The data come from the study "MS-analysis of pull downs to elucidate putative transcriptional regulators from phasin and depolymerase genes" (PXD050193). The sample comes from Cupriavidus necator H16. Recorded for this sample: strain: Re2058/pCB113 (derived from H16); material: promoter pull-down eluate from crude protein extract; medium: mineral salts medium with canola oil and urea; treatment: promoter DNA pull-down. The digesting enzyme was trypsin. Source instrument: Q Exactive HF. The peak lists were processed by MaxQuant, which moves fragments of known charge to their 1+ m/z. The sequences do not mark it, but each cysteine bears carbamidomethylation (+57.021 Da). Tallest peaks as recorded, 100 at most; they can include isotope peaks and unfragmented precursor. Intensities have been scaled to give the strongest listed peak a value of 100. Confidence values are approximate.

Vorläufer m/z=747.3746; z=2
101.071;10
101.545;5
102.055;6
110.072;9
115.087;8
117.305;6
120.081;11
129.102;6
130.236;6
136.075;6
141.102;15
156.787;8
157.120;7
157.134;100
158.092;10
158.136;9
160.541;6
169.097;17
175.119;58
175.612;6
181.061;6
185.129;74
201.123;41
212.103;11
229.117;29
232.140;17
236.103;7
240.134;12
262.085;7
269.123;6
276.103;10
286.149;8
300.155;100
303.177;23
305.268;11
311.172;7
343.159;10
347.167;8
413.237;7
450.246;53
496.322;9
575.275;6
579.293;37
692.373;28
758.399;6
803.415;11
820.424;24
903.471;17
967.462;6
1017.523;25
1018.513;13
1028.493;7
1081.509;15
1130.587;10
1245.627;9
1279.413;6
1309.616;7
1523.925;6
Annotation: 157.134 (a2), 300.155 (b3), 185.129 (b2), 175.119 (y1), 450.246 (y3), 201.123 (int. LD-CO), 579.293 (y4), 229.117 (int. LD), 692.373 (y5), 820.424 (y6), 303.177 (y2), 903.471 (y7-CH4SO), 1081.509 (y8), 120.081 (F immonium), 803.415 (y6-NH3), 158.092 (y1-NH3), 343.159 (int. DLN), 276.103 (int. M(+15.99)Q), 101.071 (Q immonium), 1245.627 (y10-CH4SO), 158.136 (a2 isotope), 286.149 (y2-NH3), 262.085 (int. NM(+15.99)), 413.237 (b4), 1309.616 (y10), 967.462 (y7), 102.055 (E immonium)
Peptide matches:
1. ALDLNM(+15.99)QLEFQR	almost certain, 99%
Chemical formula: C64H104N18O21S | Theoretical neutral mass: 1492.7344 Da | Error: +0.2 ppm | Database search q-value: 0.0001 | From protein: Aconitate hydratase (acnA, Q0K8F1) | Neutral mass: 1492.735 Da | Stretches of unproven order: A1-L2